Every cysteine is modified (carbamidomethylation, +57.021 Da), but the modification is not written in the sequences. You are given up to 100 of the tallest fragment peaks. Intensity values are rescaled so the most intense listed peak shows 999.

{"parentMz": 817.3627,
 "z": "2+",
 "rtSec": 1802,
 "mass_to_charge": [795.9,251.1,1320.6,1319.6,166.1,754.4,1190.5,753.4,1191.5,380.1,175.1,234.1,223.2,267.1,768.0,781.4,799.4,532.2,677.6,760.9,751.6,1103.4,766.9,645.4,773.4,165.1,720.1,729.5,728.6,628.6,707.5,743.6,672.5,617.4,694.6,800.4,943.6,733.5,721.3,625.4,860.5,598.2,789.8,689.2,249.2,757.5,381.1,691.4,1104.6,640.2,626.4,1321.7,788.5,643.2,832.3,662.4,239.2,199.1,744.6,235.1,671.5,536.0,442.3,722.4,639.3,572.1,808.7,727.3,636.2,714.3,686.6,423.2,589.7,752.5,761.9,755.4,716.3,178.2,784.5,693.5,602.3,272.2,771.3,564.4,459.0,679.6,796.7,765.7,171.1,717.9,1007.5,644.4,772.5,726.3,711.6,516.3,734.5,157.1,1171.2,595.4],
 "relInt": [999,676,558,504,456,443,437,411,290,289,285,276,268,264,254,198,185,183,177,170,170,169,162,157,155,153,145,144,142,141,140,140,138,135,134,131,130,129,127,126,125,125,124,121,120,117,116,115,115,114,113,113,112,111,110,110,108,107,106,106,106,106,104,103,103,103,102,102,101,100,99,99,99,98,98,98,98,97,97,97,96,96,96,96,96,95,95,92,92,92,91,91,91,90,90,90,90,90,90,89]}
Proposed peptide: IHESCM(ox)SQIGWNR
Reliability: 90%
Precursor mass error: -1.7 ppm; Explained intensity: 14%; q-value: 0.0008; Protein: Glucose-6-phosphate 1-dehydrogenase (G6PD, P11413); Location: 154-166; Species: Homo sapiens; Observed mass: 1632.711 Da; Order not fixed by the main ion series: S4-C5, G10-N12
Annotation:
y1	175.1
y4	532.2
y5	645.4
y6	773.4
y7	860.5
y8	1007.5
y12^2	760.9
b2	251.1
b3	380.1
y1-H2O	157.1

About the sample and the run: The sample was prepared from Homo sapiens. Recorded for this sample: run type: fraction series; strain: HCCLM3; material: cultured cells; health: hepatocellular carcinoma; medium: DMEM with 10% fetal bovine serum; extract: whole-cell lysate tryptic peptides, high-pH reversed-phase fractionated; fraction: 5. Protease used: trypsin. Acquired on Q Exactive HF with HCD. Fragment tolerance: 0.5 m/z.